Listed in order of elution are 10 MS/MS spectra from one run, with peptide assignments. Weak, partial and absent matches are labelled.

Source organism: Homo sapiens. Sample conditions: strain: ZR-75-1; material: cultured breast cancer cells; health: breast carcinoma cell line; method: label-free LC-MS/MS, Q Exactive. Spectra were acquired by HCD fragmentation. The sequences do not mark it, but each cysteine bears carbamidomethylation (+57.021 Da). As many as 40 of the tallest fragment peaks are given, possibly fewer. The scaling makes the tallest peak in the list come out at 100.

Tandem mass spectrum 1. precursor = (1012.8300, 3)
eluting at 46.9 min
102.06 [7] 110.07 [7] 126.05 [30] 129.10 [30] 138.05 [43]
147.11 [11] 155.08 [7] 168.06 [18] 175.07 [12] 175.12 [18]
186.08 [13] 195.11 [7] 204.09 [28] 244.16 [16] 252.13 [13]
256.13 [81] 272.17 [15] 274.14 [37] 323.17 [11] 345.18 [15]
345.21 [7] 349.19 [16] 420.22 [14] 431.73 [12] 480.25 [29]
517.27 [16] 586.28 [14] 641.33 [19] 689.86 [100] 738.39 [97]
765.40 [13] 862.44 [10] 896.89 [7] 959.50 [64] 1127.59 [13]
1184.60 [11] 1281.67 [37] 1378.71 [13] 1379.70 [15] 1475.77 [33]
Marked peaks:
175.12,y1+ +R
272.17,y2+ +P
765.40,y7+
862.44,y8+ +P
431.73,y8++
959.50,y9+ +P
480.25,y9++
1127.59,y11+ +PA
1184.60,y12+ +G
1281.67,y13+ +P
641.33,y13++
1378.71,y14+ +P
689.86,y14++
1475.77,y15+ +P
738.39,y15++
175.07,b2+ +SS
274.14,b3+ +V
345.18,b4+ +A
256.13,b3-H2O+
155.08,internal PG
195.11,internal PP
252.13,internal PPG
323.17,internal GAPP
349.19,internal PPPG
420.22,internal PPGPA
517.27,internal PPPGPA
586.28,internal PSSTNV
102.06,E immonium
110.07,H immonium
1379.70,y14+ isotope
Proposed peptide: SSVAPSSTNVESSAEGAPPPGPAPPPATSHPR
Estimated probability: 90%
Not ruled out: n/a
Precursor error: +3.2 ppm

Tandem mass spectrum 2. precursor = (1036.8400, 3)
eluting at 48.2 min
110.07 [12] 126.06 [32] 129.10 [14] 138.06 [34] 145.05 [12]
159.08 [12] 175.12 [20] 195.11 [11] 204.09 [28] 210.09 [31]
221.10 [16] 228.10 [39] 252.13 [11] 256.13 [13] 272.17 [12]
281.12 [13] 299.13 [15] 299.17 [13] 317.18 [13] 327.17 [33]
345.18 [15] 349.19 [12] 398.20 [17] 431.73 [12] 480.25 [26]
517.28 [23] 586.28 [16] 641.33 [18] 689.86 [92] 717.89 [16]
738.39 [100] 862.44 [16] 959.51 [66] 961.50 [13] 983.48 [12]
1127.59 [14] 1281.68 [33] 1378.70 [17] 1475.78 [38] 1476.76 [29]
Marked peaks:
175.12,y1+ +R
272.17,y2+ +P
862.44,y8+
431.73,y8++
959.51,y9+ +P
480.25,y9++
1127.59,y11+ +PA
1281.68,y13+ +PG
641.33,y13++
1378.70,y14+ +P
689.86,y14++
1475.78,y15+ +P
738.39,y15++
159.08,b2+ +AS
345.18,b4+ +SV
228.10,b3-H2O+
327.17,b4-H2O+
398.20,b5-H2O+
983.48,b11-H2O+
317.18,a4+
195.11,internal PP
252.13,internal PPG
256.13,internal APS
349.19,internal PPPG
517.28,internal PPPGPA
586.28,internal PSSTNV
110.07,H immonium
Proposed peptide: ASSVAPSSTNVESSAEGAPPPGPAPPPATSHPR with an M+1 precursor
Estimated probability: 90%
Not ruled out: n/a

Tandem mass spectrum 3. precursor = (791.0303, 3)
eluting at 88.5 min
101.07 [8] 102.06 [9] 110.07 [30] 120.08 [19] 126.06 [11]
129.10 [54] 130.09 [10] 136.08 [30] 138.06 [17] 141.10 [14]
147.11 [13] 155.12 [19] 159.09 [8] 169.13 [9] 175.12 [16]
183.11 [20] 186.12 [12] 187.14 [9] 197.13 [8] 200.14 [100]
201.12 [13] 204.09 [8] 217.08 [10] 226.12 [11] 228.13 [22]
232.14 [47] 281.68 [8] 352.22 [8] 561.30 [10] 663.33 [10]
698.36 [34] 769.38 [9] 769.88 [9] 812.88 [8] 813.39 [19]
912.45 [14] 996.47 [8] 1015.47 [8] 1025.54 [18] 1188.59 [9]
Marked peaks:
175.12,y1+ +R
232.14,y2+ +G
561.30,y5+ +TLD
698.36,y6+ +H
813.39,y7+ +D
912.45,y8+ +V
1025.54,y9+ +L
1188.59,y10+ +Y
663.33,y11++ +H
769.38,y13++ +PD
228.13,b2+ +NI
200.14,a2+
217.08,internal DT
102.06,E immonium
110.07,H immonium
136.08,Y immonium
769.88,y13++ isotope
Proposed peptide: NIDTSSESPDHYLVDHTLDGR
Estimated probability: 99%
Not ruled out: n/a
Precursor error: -1.4 ppm

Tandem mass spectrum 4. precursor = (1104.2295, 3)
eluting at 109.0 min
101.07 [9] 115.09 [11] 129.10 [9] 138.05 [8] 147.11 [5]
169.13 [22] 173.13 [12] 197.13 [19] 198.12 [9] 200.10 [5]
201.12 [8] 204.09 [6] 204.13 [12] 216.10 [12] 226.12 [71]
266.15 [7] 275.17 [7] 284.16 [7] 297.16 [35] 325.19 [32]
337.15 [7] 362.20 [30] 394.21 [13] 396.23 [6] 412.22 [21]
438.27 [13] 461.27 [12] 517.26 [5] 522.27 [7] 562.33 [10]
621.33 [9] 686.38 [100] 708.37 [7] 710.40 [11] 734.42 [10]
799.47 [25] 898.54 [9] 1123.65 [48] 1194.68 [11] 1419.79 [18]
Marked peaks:
147.11,y1+ +K
204.13,y2+ +G
275.17,y3+ +A
362.20,y4+ +S
461.27,y5+ +V
686.38,y7+ +PQ
799.47,y8+ +L
898.54,y9+ +V
1123.65,y11+ +PQ
562.33,y11++
1194.68,y12+ +A
1419.79,y14+ +PQ
710.40,y14++
201.12,b2+ +SL
517.26,b5+ +SQT
129.10,y1-H2O+
173.13,a2+
169.13,internal PV-CO
197.13,internal PV
198.12,internal QP-CO
200.10,internal AQ
216.10,internal SQ
226.12,internal QP
266.15,internal PVS-H2O
284.16,internal PVS
297.16,internal AQP
325.19,internal QPV
394.21,internal PQAP
396.23,internal AQPV
412.22,internal QPVS
438.27,internal PQVL
522.27,internal PQAPQ
621.33,internal PQAPQV
101.07,Q immonium
Proposed peptide: SLSQTSTSSEATTAQPVSQPQAPQVLPQVSAGK
Estimated probability: 90%
Not ruled out: n/a
Precursor error: -0.7 ppm

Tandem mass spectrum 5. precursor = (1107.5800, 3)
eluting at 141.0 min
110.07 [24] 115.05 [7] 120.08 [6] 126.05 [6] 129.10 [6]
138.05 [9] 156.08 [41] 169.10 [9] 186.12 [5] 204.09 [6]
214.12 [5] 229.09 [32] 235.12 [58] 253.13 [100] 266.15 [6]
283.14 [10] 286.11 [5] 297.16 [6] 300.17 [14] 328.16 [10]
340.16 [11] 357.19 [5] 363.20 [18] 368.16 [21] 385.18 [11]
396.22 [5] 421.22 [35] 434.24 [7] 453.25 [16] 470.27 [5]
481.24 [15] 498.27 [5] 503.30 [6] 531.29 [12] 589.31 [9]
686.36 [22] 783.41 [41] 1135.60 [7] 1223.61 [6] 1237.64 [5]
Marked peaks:
156.08,y1+ +H
253.13,y2+ +P
421.22,y4+ +PA
589.31,y6+ +PA
686.36,y7+ +P
783.41,y8+ +P
1223.61,y12+
1135.60,y22++
1237.64,y24++ +GF
115.05,b2+ +GG
229.09,b3+ +N
328.16,b4+ +V
385.18,b5+ +G
498.27,b6+ +I
235.12,y2-H2O+
368.16,b5-NH3+
481.24,b6-NH3+
300.17,a4+
357.19,a5+
470.27,a6+
169.10,internal PA
186.12,internal NV-CO
214.12,internal NV
266.15,internal PPA
363.20,internal PPPA
434.24,internal PPAPA
531.29,internal PPPAPA
110.07,H immonium
120.08,F immonium
Proposed peptide: GGNVGINSFGFGGSNVHIILRPNTQPPPAPAPH with an M+1 precursor
Estimated probability: 90%
Not ruled out: n/a

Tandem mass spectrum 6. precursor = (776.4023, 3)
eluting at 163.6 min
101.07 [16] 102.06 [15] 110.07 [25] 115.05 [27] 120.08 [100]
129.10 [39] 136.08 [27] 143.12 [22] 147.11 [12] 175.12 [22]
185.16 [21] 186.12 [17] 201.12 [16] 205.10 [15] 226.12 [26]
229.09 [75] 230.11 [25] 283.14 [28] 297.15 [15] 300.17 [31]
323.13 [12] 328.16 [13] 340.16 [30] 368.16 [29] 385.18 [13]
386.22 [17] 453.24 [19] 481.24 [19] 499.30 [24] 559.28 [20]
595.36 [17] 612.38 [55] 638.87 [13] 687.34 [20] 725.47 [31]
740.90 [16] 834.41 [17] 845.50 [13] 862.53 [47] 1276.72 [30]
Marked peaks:
230.11,y2+ +PN
386.22,y3+ +R
499.30,y4+ +L
612.38,y5+ +I
725.47,y6+ +I
862.53,y7+ +H
1276.72,y12+
638.87,y12++
740.90,y14++ +GF
115.05,b2+ +GG
229.09,b3+ +N
328.16,b4+ +V
385.18,b5+ +G
595.36,y5-NH3+
845.50,y7-NH3+
368.16,b5-NH3+
481.24,b6-NH3+
300.17,a4+
205.10,internal FG
110.07,H immonium
120.08,F immonium
Proposed peptide: GGNVGIN[+0.9840]SFGFGGSNVHIILRPN
Estimated probability: 95%
Not ruled out: n/a
Precursor error: +1.4 ppm

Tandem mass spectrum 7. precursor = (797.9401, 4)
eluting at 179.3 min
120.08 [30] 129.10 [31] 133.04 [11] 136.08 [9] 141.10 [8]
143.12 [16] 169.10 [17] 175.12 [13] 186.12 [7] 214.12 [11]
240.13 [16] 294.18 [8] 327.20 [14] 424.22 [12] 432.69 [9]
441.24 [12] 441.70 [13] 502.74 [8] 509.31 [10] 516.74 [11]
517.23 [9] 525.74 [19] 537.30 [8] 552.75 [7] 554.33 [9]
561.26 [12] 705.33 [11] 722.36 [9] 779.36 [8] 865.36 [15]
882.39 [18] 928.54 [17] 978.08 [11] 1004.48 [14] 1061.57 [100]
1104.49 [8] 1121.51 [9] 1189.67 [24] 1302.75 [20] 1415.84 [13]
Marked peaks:
175.12,y1+ +R
1061.57,y9+
1189.67,y10+ +K
1302.75,y11+ +L
1415.84,y12+ +L
928.54,y17++
978.08,y18++ +V
722.36,b7+
882.39,b8+ +C
441.70,b8++
525.74,b10++ +PA
1121.51,b11+ +A
561.26,b11++
705.33,b7-NH3+
865.36,b8-NH3+
432.69,b8-H2O++
516.74,b10-H2O++
517.23,b10-NH3++
1104.49,b11-NH3+
552.75,b11-NH3++
141.10,internal PA-CO
169.10,internal PA
186.12,internal NV-CO
214.12,internal NV
240.13,internal PAA
327.20,internal INV
441.24,internal KPNT
509.31,internal PAAIVG
120.08,F immonium
133.04,C(cam) immonium
Proposed peptide: QAIHSGQCPAAIVGGINVLLKPNTSVQFLR
Estimated probability: 90%
Not ruled out: n/a
Precursor error: +0.8 ppm

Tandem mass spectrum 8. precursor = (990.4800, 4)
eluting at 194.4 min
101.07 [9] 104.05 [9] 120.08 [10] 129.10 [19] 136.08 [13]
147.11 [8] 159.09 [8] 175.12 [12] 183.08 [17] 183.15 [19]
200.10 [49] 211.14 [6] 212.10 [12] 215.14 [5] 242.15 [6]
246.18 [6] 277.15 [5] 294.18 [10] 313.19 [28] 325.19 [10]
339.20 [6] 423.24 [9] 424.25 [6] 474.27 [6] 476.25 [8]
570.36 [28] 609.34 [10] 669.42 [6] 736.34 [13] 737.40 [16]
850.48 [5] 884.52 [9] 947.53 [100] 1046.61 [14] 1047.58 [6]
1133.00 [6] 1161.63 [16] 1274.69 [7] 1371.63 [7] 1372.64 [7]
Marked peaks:
175.12,y1+ +R
423.24,y3+ +FT
609.34,y5+ +SV
737.40,y6+ +Q
850.48,y7+ +I
947.53,y8+ +P
474.27,y8++
1046.61,y9+ +V
1161.63,y10+ +D
215.14,b2+ +TL
183.15,internal PI-CO
200.10,internal AQ
211.14,internal PI
242.15,internal QL
277.15,internal LY
313.19,internal AQL
339.20,internal PIQ
476.25,internal AQLY
101.07,Q immonium
104.05,M immonium
120.08,F immonium
136.08,Y immonium
Proposed peptide: TLFVQEDRAQLYIDCEKMEN[+0.9840]AELDVPIQSVFTR
Estimated probability: 25%
Not ruled out: TLFVQEDRAQLYIDCEKMENAELDVPIQSVFTR with an M+1 precursor [25%]; TLFVQ[+0.9840]EDRAQLYIDCEKMENAELDVPIQSVFTR [20%]; TLFVQEDRAQ[+0.9840]LYIDCEKMENAELDVPIQSVFTR [15%]

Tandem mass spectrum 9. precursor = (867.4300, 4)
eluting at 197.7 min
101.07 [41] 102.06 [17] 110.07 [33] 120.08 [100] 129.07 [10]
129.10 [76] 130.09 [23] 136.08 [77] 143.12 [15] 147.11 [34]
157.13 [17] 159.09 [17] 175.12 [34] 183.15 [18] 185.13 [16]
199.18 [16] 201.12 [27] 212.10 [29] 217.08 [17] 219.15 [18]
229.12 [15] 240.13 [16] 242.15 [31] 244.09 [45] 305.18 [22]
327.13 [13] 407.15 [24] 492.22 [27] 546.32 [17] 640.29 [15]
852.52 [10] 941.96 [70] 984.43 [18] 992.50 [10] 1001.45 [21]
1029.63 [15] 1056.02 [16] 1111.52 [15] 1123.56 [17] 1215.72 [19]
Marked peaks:
147.11,y1+ +K
305.18,y3+ +SA
546.32,y5+ +LQ
1123.56,y10+
941.96,y17++
1056.02,y19++ +ID
1001.45,b9+
129.10,y1-H2O+
130.09,y1-NH3+
201.12,y2-NH3+
1111.52,y20-NH3++
240.13,b2-NH3+
120.08,b2-H2O++
640.29,b6-NH3+
984.43,b9-NH3+
492.22,b9-H2O++
101.07,a1+
212.10,internal PN
217.08,internal TD
229.12,internal DL
242.15,internal LQ
327.13,internal DPN
102.06,E immonium
Proposed peptide: QKDDVAQTDLLQIDPNFGSKEDFDSLLQSAK with an M+1 precursor
Estimated probability: 45%
Not ruled out: QKDDVAQTDLLQ[+0.9840]IDPNFGSKEDFDSLLQSAK [15%]

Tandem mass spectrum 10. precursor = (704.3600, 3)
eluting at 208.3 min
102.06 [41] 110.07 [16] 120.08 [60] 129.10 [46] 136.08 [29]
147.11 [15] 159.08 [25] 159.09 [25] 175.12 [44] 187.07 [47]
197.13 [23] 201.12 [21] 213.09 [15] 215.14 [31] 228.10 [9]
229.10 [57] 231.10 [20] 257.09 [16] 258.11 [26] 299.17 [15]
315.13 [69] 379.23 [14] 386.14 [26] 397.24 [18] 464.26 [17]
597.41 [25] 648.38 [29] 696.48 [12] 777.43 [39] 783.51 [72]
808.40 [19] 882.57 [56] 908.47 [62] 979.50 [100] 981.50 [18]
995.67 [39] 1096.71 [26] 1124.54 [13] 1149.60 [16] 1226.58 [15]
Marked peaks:
175.12,y1+ +R
464.26,y4+ +AFA
648.38,y6+ +AI
777.43,y7+ +E
908.47,y8+ +M
979.50,y9+ +A
1149.60,y11+ +GI
258.11,internal DAA
315.13,internal DAAG
102.06,E immonium
120.08,F immonium
136.08,Y immonium
Proposed peptide: [+42.0106]-EKGYGKDAAGIAMEAIAFAR
Estimated probability: 90%
Not ruled out: n/a
Precursor error: +3.1 ppm